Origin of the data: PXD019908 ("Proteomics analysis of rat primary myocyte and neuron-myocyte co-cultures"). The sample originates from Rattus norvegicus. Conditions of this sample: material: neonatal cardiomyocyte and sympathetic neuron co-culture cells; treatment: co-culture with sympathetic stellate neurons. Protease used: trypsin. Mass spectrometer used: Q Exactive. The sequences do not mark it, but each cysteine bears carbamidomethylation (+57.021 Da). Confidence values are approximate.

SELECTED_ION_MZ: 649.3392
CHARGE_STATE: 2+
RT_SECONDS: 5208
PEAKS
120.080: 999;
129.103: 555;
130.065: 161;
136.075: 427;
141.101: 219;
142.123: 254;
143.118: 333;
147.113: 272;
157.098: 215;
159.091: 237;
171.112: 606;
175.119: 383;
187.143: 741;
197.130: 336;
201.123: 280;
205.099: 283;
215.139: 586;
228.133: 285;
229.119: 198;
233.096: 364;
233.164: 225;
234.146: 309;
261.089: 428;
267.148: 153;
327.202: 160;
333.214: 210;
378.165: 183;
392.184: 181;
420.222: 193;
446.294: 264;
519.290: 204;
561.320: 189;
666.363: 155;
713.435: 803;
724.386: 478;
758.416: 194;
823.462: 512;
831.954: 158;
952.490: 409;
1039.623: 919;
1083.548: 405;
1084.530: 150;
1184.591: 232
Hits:
1. ITMEVYDLVSK, 99%
Mods: none; Formula: C58H96N12O19S; Monoisotopic mass: 1296.6635 Da; Mass error: +0.2 ppm; Intensity explained: 42%; Bond coverage: 10 of 10; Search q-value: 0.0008; Source protein: CD48 antigen (Cd48, P10252); Position in protein: 120-130; Protein's organism: Rattus norvegicus; Measured neutral mass: 1296.664 Da; Stretches of unproven order: none
What each peak is: y1+ 147.113, y2+ 234.146, y3+ 333.214, y4+ 446.294, y5+ 561.320, y6+ 724.386, y7+ 823.462, y8+ 952.490, y9+ 1083.548, y10+ 1184.591, b2+ 215.139, y1-H2O+ 129.103, b2-H2O+ 197.130, a2+ 187.143, internal VYD 378.165, internal EVY 392.184, Y immonium 136.075